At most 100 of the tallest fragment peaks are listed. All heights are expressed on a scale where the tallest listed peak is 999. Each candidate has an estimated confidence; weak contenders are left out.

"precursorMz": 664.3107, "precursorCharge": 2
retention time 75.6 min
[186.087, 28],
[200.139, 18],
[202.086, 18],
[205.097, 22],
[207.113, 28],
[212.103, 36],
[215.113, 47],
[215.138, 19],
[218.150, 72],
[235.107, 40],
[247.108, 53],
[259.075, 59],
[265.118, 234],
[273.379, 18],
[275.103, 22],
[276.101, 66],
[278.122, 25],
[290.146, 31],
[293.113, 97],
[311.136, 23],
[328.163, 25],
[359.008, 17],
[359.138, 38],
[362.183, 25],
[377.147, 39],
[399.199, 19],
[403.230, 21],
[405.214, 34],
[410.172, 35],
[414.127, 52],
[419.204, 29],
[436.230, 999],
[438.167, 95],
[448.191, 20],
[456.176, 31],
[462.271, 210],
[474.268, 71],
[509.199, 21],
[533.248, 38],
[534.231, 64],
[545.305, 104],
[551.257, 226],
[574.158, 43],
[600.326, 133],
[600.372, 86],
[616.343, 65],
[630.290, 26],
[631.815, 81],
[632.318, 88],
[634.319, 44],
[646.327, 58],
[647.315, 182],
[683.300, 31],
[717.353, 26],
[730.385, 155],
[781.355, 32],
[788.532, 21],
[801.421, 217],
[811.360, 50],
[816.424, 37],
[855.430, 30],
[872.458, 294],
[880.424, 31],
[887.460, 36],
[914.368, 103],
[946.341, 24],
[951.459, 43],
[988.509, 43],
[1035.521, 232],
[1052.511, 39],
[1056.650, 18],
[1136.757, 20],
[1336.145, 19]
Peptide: EYYAANAAALDR, probability 90%
Formula: C58H86N16O20 | Error: -10.2 ppm | Bonds covered: 9 of 11 | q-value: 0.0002 | Species: Chlorobaculum tepidum | Precursor neutral mass: 1326.607 Da
Ions assigned: 290.146 y2, 403.230 y3, 474.268 y4, 545.305 y5, 616.343 y6, 730.385 y7, 801.421 y8, 872.458 y9, 1035.521 y10, 293.113 b2, 456.176 b3, 855.430 y9-NH3, 275.103 b2-H2O, 438.167 b3-H2O, 509.199 b4-H2O, 265.118 a2, 328.163 int(AANA)

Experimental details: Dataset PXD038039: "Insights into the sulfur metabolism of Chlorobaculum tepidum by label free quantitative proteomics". Taxon: Chlorobaculum tepidum TLS. The sample: material: whole cell lysate; time: 40 hours post incubation. Digestion was done with trypsin. Ion dissociation was performed by HCD.